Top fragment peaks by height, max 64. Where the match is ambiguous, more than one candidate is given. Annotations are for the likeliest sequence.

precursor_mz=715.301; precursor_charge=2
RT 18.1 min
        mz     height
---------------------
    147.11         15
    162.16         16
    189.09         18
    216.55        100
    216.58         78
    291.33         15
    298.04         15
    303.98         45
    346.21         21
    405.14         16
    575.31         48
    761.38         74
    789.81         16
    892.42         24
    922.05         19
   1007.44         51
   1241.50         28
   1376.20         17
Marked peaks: y1 at 147.11, b2 at 189.09, y3 at 346.21, y6 at 575.31, y8 at 761.38, y9 at 892.42, y10 at 1007.44
Top hit: STSM[Oxidation]DMGEGTAAQK
Probability: 0.99
Elemental formula: C54H92N16O25S2 | Theoretical neutral mass: 1428.5861 Da | Intensity explained: 41% | Cleavages seen: 7 of 13 | Source protein: Enolase-phosphatase E1 (si:ch211-137a8.4, X1WH50) | Location: 451-464 | Organism: Danio rerio | Order not fixed by the main ion series: S1-T2, S3-M4, G7-E8, G9-A11, A12-Q13

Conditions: Derived from Danio rerio. Experimental condition: material: photoreceptor outer segments (retina); genotype: bbs1 knockout; time: adult, 5 months; extract: sucrose gradient enriched outer segments. The sample was digested using trypsin. The instrument in this experiment was Q Exactive HF; ions were fragmented by HCD.